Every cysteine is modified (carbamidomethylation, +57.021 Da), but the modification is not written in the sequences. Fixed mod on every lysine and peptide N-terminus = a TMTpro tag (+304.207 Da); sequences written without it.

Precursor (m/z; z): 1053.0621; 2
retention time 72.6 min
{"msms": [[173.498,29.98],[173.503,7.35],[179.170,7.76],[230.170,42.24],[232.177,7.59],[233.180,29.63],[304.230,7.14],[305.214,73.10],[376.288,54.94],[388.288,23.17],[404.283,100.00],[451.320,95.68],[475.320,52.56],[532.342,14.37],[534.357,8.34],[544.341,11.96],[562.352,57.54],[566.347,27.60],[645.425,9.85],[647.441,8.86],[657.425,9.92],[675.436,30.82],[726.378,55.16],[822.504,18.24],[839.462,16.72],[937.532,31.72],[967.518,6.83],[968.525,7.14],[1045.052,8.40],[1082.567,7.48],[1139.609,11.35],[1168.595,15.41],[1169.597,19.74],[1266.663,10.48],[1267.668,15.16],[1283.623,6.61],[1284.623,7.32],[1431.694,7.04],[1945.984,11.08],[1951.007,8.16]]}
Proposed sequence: VASLFDSNQICDK
Posterior probability: 0.99
Competing matches: none
Modifications: only the fixed ones; Formula: C79[13C]14H151N19[15N]4O29S; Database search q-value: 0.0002; Protein: RCG25289 (Epm2aip1, A6I3J2); Residues: 548-560; Precursor neutral mass: 2104.110 Da; Residues the ladder does not order: S7-N8
Explained peaks: 404.283: b1, 451.320: y1, 305.214: intact tag, 562.352: b3, 726.378: y3, 376.288: a1, 475.320: b2, 937.532: b6, 675.436: b4, 566.347: y2, 1169.597: y7 iso1, 822.504: b5, 839.462: y4, 1168.595: y7, 1267.668: b9 iso1, 544.341: b3-H2O, 1266.663: b9, 657.425: b4-H2O, 647.441: a4, 534.357: a3, 1284.623: y8 iso1, 968.525: y5 iso1, 967.518: y5, 1283.623: y8

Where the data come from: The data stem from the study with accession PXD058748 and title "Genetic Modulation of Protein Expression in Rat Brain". Sample from Rattus norvegicus. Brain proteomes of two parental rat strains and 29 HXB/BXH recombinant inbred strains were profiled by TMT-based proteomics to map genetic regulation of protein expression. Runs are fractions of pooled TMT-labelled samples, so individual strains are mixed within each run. Experimental condition: material: whole brain. Proteolysis: trypsin. The fragmentation method was HCD, and the measurements were made on Orbitrap Fusion.